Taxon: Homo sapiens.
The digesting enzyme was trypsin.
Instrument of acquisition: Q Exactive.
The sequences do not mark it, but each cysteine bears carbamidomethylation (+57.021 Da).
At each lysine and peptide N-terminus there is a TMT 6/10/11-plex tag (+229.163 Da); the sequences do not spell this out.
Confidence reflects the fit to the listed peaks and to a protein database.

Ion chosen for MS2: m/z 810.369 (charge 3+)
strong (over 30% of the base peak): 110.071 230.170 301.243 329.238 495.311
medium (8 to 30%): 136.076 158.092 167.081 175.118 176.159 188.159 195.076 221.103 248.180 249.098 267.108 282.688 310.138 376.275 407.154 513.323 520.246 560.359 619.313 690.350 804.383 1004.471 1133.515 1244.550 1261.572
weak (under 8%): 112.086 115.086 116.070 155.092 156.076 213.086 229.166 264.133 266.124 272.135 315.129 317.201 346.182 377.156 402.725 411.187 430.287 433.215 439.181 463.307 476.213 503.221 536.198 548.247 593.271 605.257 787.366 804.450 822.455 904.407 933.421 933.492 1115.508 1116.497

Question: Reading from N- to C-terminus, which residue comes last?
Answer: Arginine (R)

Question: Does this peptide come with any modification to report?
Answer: Yes, list phosphorylation on S3.

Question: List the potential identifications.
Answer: VPS(ph)PPDEHQEAENAVSSGNR [near certain]

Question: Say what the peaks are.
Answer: imm(H) 110.07, imm(R-NH3) 112.09, y1-NH3 158.09, y1 175.12, int. PD 213.09, tag ion 230.17, int. EH-H2O 249.10, int. HQ 266.12, int. EH 267.11, y2-NH3 272.14, a1 301.24, int. PPD 310.14, int. AEN 315.13, b1 329.24, y3 346.18, y4 433.22, int. PPDE 439.18, b3-H3PO4 495.31, y5-NH3 503.22, y5 520.25, y6 619.31, y8-NH3 787.37, b6-H3PO4 804.45, b7-H3PO4 933.49, y10 1004.47, y11-H2O 1115.51, y11-NH3 1116.50, y11 1133.52, y12-NH3 1244.55, y12 1261.57

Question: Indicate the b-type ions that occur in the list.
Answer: b1.

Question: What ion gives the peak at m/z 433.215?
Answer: You are looking at y4 at m/z 433.215, which corresponds to the last 4 residues (SGNR), charge 1+.

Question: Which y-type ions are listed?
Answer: y1, y3, y4, y5, y6, y10, y11 and y12.

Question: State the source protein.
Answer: Nucleolar and spindle-associated protein 1 (NUSAP1, Q9BXS6), residues 133 to 152.